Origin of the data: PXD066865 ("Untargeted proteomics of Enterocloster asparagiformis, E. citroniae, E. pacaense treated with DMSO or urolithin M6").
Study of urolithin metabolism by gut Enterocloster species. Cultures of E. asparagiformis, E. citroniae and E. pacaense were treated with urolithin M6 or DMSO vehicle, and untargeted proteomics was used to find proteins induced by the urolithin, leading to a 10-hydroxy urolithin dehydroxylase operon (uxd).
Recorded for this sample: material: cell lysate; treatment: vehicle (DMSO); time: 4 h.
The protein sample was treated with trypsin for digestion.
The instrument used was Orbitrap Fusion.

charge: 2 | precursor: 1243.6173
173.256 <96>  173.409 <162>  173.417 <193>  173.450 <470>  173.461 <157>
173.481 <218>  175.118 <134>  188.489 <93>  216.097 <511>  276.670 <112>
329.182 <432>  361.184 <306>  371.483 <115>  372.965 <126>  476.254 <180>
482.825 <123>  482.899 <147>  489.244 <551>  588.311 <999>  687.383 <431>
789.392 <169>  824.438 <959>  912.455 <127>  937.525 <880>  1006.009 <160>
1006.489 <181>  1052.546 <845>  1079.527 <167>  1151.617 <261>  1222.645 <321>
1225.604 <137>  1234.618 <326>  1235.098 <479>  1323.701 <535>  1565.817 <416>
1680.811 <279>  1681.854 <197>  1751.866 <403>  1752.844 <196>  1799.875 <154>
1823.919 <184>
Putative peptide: SQIFSTAADNQTAVDIHVVQGER (near certain)
Formula: C105H168N32O38; Measured neutral mass: 2485.220 Da; Stretches of unproven order: S1-Q2, S5-A7, N10-Q11, G21-E22
Annotated peaks:
173.256 <96>(?)  173.409 <162>(?)  173.417 <193>(?)  173.450 <470>(?)  173.461 <157>(?)
173.481 <218>(?)  175.118 <134>(y1)  188.489 <93>(?)  216.097 <511>(b2)  276.670 <112>(?)
329.182 <432>(b3)  361.184 <306>(y3)  371.483 <115>(?)  372.965 <126>(?)  476.254 <180>(b4)
482.825 <123>(?)  482.899 <147>(?)  489.244 <551>(y4)  588.311 <999>(y5)  687.383 <431>(y6)
789.392 <169>(b8-17)  824.438 <959>(y7)  912.455 <127>(?)  937.525 <880>(y8)  1006.009 <160>(y19^2)
1006.489 <181>(?)  1052.546 <845>(y9)  1079.527 <167>(y20^2)  1151.617 <261>(y10)  1222.645 <321>(y11)
1225.604 <137>(?)  1234.618 <326>(precursor-18^2)  1235.098 <479>(precursor-17^2)  1323.701 <535>(y12)  1565.817 <416>(y14)
1680.811 <279>(y15)  1681.854 <197>(?)  1751.866 <403>(y16)  1752.844 <196>(?)  1799.875 <154>(b17)
1823.919 <184>(?)